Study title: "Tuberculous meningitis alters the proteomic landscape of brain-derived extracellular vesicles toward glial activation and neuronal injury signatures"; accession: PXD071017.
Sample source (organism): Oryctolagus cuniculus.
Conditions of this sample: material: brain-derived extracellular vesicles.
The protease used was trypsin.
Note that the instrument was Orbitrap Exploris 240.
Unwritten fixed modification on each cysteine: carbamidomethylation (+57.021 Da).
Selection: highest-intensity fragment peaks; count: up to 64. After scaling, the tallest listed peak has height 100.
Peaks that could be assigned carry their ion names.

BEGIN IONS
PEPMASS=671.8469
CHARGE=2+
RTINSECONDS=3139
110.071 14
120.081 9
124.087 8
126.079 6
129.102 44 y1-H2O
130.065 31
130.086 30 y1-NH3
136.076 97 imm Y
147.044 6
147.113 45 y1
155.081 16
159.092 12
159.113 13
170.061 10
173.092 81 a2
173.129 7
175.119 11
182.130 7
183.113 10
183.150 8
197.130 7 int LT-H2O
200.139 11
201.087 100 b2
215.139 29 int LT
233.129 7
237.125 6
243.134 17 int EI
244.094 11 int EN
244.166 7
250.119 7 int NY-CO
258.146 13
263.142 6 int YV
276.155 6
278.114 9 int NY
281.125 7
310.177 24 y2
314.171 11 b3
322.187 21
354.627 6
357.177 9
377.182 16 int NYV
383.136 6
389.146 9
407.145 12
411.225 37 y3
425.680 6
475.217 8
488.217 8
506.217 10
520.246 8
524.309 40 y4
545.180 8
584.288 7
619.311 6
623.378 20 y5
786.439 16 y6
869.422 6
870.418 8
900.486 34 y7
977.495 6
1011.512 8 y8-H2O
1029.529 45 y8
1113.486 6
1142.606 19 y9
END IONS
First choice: AEIENYVLTYK (0.99)
Calculated monoisotopic mass: 1341.6816 Da | Matched intensity: 67% | Source protein: Tenascin-R (TNR, G1TEG5) | Position in protein: 1067-1077 | Taxon: Oryctolagus cuniculus | Measured neutral mass: 1341.679 Da | Order not shown by the fragments: A1-E2
Likely interfering peptide: QVEDGEVFDFR (2+, m/z 670.81): y1 175.119, y2 322.187, b3 357.177, y4 584.288, y7 869.422, y9 1113.486